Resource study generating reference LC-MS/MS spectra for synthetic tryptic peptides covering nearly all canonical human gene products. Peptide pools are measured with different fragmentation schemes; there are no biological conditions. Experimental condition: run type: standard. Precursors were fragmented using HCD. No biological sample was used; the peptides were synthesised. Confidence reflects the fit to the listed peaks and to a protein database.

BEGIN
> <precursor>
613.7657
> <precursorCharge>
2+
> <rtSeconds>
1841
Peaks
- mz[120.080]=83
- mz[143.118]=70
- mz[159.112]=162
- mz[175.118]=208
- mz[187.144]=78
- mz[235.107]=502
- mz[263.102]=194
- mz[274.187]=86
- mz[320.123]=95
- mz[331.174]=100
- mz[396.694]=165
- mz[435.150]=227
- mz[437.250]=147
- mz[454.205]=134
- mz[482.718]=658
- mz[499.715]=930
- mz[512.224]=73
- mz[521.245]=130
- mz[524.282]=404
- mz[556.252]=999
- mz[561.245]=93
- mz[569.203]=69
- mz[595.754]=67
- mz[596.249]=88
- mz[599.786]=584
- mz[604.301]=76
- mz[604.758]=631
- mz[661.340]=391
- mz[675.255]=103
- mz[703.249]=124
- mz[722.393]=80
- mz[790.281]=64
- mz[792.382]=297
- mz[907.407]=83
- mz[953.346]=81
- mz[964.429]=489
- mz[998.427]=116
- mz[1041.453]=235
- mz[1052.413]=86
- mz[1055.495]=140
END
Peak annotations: 175.12 [y1 +R], 274.19 [y2 +V], 437.25 [y3 +Y], 524.28 [y4 +S], 661.34 [y5 +H], 331.17 [y5++], 792.38 [y6 +M], 396.69 [y6++], 907.41 [y7 +D], 454.21 [y7++], 964.43 [y8 +G], 482.72 [y8++], 556.25 [y9++ +F], 263.10 [b2 +DF], 320.12 [b3 +G], 435.15 [b4 +D], 703.25 [b6 +MH], 790.28 [b7 +S], 953.35 [b8 +Y], 1052.41 [b9 +V], 235.11 [a2], 675.26 [a6], 604.76 [parent-H2O++], 120.08 [F immonium]
Peptide: DFGDMHSYVR (near certain)
Elemental formula: C53H75N15O17S; Monoisotopic mass: 1225.5186 Da; Precursor error: -1.4 ppm; Matched intensity: 68%; Backbone bonds with an ion: 9 of 9